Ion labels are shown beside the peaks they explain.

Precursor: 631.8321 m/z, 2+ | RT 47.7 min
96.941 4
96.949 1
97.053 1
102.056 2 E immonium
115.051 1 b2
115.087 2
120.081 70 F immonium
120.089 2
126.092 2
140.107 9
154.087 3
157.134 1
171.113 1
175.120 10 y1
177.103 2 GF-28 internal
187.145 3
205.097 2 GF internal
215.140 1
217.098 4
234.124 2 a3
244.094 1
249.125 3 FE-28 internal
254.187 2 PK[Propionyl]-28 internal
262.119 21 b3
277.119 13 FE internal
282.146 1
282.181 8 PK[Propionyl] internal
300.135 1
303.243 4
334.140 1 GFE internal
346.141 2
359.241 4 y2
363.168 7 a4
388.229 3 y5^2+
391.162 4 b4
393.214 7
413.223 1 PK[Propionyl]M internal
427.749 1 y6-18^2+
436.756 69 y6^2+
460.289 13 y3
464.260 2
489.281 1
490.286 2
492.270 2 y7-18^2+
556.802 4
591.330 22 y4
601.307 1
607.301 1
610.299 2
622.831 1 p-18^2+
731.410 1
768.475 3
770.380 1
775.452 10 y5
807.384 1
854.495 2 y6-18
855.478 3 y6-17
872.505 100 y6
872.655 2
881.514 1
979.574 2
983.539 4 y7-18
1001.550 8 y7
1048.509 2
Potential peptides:
1) GGFEPK[Propionyl]MTK[Propionyl]R 90%
Modified residues: propionylation on K6 and propionylation on K9; Formula: C56H91N15O16S; Calculated monoisotopic mass: 1261.6489 Da; Mass error: +0.6 ppm; Backbone bonds with an ion: 8 of 9; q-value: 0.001; From protein: Mitochondrial import inner membrane translocase subunit TIM14 (DNAJC19, Q96DA6); Taxon: Homo sapiens; Neutral mass: 1261.650 Da; Stretches of unproven order: none

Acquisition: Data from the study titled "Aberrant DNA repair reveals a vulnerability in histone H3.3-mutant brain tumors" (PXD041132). Sampled organism(s): Homo sapiens. Experimental condition: strain: U2OS; material: cells (histone gel bands from total extract). Proteins were digested with trypsin. Instrument and fragmentation method: Q Exactive HF, HCD.